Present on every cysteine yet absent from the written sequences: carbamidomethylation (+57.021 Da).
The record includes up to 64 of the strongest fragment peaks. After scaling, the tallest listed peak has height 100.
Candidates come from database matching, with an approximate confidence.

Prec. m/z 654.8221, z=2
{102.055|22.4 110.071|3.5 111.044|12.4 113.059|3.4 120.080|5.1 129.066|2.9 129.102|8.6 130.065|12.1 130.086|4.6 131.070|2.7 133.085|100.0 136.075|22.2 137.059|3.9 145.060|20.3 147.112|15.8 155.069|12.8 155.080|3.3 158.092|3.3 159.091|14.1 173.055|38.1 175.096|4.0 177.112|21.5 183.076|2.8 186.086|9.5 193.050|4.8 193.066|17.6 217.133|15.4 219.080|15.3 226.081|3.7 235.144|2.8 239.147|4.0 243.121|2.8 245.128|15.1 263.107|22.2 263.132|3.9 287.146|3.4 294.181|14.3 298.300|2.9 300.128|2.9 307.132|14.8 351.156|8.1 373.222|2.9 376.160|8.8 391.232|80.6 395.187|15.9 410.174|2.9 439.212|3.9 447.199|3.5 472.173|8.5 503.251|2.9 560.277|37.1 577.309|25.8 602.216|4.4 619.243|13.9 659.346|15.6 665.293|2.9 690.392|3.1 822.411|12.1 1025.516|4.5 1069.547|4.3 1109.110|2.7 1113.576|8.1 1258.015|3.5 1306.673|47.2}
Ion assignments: 147.11 = y1, 294.18 = y2, 391.23 = y3, 577.31 = y4, 690.39 = y5, 173.06 = b1, 472.17 = b4, 619.24 = b5, 129.10 = y1-H2O, 130.09 = y1-NH3, 373.22 = y3-H2O, 560.28 = y4-NH3, 226.08 = b2-H2O, 602.22 = b5-NH3, 145.06 = a1, 300.13 = int ANN, 376.16 = int NNF, 447.20 = int ANNF, 102.06 = imm(E), 120.08 = imm(F), 159.09 = imm(W)
Candidate sequences:
1. [Carbamyl]-EANNFLWPFK, probability 0.90
Modifications: carbamylation on the N-terminus
Chemical formula: C63H85N15O16
Monoisotopic mass: 1307.6299 Da
Precursor error: -0.2 ppm
Intensity explained: 41%
Bonds covered: 7 of 9
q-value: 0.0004
Residues whose order the peaks leave open: A2-N4

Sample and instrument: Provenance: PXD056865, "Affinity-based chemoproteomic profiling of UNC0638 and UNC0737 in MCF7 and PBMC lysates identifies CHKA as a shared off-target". Species sampled: Homo sapiens. Conditions of this sample: strain: peripheral blood mononuclear cells; material: whole cell lysate; extract: affinity pull-down on immobilised UNC0965 (biotinylated UNC0638). The sample was digested using trypsin. Analysis was carried out on Q Exactive. Processing: isotope clusters collapsed and converted to charge 1; other peaks left as measured.